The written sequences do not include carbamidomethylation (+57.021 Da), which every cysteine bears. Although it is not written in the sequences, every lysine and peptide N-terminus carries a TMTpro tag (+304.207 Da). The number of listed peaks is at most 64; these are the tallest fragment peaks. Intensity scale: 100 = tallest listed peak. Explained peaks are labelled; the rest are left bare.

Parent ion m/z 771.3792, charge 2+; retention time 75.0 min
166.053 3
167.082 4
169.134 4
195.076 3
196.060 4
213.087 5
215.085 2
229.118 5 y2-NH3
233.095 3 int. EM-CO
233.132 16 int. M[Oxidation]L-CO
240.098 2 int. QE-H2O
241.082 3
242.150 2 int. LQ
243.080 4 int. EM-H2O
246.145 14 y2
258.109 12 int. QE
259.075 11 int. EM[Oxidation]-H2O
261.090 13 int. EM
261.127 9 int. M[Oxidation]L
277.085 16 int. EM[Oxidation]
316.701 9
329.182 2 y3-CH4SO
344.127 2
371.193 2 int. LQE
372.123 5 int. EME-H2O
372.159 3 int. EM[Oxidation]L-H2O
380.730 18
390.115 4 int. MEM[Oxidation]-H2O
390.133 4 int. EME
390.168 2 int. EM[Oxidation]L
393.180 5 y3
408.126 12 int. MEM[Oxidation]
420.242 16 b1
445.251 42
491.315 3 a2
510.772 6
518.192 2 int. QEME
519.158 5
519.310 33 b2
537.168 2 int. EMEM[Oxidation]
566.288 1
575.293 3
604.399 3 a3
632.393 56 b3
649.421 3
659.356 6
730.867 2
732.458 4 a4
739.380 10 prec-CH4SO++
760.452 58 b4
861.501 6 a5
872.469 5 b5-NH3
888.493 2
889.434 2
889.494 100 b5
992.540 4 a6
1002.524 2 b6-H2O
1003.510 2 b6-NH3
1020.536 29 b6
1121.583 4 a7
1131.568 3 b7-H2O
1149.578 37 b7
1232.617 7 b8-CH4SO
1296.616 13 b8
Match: DVLQEMEM[Oxidation]LN
Chance of being right: 99%
Mods: oxidation on M8; Elemental formula: C58[13C]7H109N13[15N]2O23S2; Mass error: +0.0 ppm; Share of listed intensity explained: 81%; Bond coverage: 8 of 9; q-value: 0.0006; From protein: Vesicle-fusing ATPase (Nsf, P46460); Organism: Mus musculus

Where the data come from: The analysed material came from Mus musculus. Proximity biotinylation with an Arl13b-TurboID knock-in mouse was used to map the proteome of primary cilia in brain and compare it with kidney cilia. Streptavidin-enriched biotinylated proteins from TurboID and control tissues were quantified by multiplexed TMTpro proteomics after high-pH fractionation. Sample details: extract: streptavidin-enriched biotinylated proteins; fraction: fraction 3. The digestion used trypsin. Precursor fragmentation: HCD.